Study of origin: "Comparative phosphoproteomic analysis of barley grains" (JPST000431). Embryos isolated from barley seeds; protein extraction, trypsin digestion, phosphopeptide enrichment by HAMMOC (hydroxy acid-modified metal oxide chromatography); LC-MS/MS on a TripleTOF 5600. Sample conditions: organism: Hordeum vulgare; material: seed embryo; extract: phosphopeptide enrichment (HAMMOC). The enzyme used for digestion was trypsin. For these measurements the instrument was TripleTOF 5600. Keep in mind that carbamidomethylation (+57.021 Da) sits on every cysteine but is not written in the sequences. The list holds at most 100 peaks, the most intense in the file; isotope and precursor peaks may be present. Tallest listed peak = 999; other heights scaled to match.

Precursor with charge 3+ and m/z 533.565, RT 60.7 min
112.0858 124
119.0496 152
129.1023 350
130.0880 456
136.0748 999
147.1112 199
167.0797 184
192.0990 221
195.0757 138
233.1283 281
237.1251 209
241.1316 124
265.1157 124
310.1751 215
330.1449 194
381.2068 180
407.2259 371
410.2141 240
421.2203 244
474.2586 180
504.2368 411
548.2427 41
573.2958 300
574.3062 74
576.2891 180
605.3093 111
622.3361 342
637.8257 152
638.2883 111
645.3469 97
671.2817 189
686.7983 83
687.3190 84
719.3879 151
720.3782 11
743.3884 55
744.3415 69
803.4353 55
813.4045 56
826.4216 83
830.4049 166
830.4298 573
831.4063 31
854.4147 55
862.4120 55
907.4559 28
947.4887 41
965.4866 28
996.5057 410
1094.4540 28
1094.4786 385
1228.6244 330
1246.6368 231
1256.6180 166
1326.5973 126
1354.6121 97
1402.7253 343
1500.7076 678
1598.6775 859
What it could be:
  YTRPSRS(ph)PS(ph)PYK	confident, 98%
Modifications: phosphorylation on S7 and phosphorylation on S9 | Theoretical neutral mass: 1597.6691 Da | Matched intensity: 48% | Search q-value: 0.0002 | Neutral mass: 1597.673 Da
Assignments: 147.1112: y1, 310.1751: y2, 407.2259: y3, 671.2817: y5, 265.1157: b2, 421.2203: b3, 605.3093: b5, 381.2068: b6++, 129.1023: y1-H2O, 130.0880: y1-NH3, 573.2958: y5-H3PO4, 743.3884: b6-H2O, 830.4298: b7-H3PO4, 1094.4786: b9-H3PO4, 1354.6121: b11-H3PO4, 237.1251: a2, 1598.6775: prec, 112.0858: imm(R-NH3), 136.0748: imm(Y)